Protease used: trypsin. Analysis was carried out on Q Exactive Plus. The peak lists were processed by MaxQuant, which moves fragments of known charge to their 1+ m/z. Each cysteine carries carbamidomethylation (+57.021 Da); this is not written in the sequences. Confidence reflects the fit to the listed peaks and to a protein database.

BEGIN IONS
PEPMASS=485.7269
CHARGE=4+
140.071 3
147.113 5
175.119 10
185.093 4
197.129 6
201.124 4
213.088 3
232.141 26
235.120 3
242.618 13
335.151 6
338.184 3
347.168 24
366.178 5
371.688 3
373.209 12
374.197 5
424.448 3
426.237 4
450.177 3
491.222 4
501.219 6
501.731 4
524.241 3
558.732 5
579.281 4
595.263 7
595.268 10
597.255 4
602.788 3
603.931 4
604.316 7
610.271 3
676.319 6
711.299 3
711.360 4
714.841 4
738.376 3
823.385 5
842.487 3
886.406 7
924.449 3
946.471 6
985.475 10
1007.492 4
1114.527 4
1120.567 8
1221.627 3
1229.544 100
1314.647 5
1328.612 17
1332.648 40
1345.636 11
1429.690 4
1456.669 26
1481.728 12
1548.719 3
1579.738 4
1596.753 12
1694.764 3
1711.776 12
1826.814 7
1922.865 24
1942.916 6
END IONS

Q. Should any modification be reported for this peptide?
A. No reportable modification.

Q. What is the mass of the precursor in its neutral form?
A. Neutral mass: 1938.878 Da; formula: (m/z − 1.00728) × 4.

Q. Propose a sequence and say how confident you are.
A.
#1 LDDDRVRDEDVQHDGR: 99%

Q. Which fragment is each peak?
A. y1 = 175.119; a2 = 201.124; y2 = 232.141; y4(2+) = 242.618; y3 = 347.168; y5-NH3 = 595.263; y6 = 711.360; b8 = 985.475; b10 = 1229.544; b11 = 1328.612; b12 = 1456.669; y12 = 1481.728; y13-NH3 = 1579.738; y13 = 1596.753; y14-NH3 = 1694.764; y14 = 1711.776; y15 = 1826.814

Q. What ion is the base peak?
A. m/z 1229.544 is assigned as b10, that is, the first 10 residues (LDDDRVRDED), charge 1+.

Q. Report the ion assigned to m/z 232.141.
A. Peak at m/z 232.141, assigned y2: the last 2 residues (GR), charge 1+.